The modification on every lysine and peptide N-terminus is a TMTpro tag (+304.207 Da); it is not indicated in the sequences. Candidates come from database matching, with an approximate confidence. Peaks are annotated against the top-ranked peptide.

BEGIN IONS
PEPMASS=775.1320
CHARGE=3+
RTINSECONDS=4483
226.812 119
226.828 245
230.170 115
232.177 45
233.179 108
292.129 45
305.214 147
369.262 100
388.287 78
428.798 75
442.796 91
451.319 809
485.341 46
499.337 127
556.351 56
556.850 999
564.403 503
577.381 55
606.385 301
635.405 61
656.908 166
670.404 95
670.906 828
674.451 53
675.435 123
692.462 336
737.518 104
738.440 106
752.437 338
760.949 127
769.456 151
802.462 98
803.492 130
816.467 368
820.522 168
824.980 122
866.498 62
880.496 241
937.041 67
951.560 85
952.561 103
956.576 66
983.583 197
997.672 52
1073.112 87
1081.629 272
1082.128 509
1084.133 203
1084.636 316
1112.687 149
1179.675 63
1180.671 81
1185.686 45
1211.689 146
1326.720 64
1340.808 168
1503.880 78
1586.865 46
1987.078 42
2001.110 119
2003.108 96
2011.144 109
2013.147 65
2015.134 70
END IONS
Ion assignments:
451.32	y1 +K
564.40	y2 +L
692.46	y3 +Q
820.52	y4 +Q
983.58	y5 +Y
1211.69	y7 +VE
1326.72	y8 +D
1586.87	y10 +FL
737.52	b1 +K
369.26	b1^2
442.80	b2^2 +F
997.67	b3 +L
499.34	b3^2
1112.69	b4 +D
556.85	b4^2
606.39	b5^2 +V
1340.81	b6 +E
670.91	b6^2
1503.88	b7 +Y
752.44	b7^2
816.47	b8^2 +Q
880.50	b9^2 +Q
937.04	b10^2 +L
674.45	y3-18
675.44	y3-17
803.49	y4-17
769.46	p-17^3
292.13	internal-YQ
305.21	tag ion
Matches:
1. KFLDVEYQQLK, very strong
Modified residues: only the fixed ones
Calculated mass: 2322.3769 Da
Error: -1.2 ppm
Share of listed intensity explained: 63%
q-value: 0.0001
Residues whose order the peaks leave open: none

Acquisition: Sample species: Bdellovibrio bacteriovorus HD100. Protease: trypsin. Instrument = Orbitrap Fusion Lumos.